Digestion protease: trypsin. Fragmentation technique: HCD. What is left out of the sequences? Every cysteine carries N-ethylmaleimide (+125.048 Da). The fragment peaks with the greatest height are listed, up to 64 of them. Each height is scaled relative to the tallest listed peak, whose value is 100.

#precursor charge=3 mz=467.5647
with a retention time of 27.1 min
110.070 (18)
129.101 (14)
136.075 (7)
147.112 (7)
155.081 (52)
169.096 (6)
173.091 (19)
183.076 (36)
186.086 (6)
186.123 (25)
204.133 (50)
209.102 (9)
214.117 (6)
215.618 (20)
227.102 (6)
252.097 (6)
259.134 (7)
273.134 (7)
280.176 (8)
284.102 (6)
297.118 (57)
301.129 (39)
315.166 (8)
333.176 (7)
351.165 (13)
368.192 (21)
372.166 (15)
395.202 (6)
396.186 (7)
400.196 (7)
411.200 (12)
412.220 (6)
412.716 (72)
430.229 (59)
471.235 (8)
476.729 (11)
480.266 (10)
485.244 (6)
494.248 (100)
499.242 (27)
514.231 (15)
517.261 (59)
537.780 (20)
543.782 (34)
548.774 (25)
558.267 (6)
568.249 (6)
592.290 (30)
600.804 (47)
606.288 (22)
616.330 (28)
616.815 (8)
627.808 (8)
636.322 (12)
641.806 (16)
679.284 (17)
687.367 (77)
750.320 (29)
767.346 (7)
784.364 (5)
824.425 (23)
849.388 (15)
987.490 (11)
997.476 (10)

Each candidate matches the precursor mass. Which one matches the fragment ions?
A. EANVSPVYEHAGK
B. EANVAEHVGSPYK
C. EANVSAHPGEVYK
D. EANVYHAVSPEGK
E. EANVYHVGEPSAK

D, sequence EANVYHAVSPEGK.

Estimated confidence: almost certain
Fragment annotation: 494.248 is y9++, 687.367 is y7, 412.716 is y8++, 430.229 is y4, 517.261 is y5, 297.118 is b3-H2O, 204.133 is y2, 600.804 is y11++, 301.129 is int. YH, 183.076 is b2-H2O, 543.782 is y10++, 592.290 is y11-NH3++, 616.330 is y6, 186.123 is y2-H2O, 824.425 is y8, 215.618 is y4++, 173.091 is a2, 110.070 is imm. H, 372.166 is int. YHA, 129.101 is y1-H2O, 636.322 is y12++, 987.490 is y9, 209.102 is int. HA, 315.166 is y3-H2O, 627.808 is y12-NH3++, 471.235 is int. VYHA, 767.346 is b7-H2O, 136.075 is imm. Y, 396.186 is b4-H2O, 400.196 is int. VYH, 147.112 is y1, 333.176 is y3, 259.134 is y5++, 273.134 is int. YH-CO, 227.102 is int. PE, 214.117 is int. NV, 412.220 is y4-H2O, 186.086 is int. AN, 395.202 is int. HAVS, 485.244 is y9-H2O++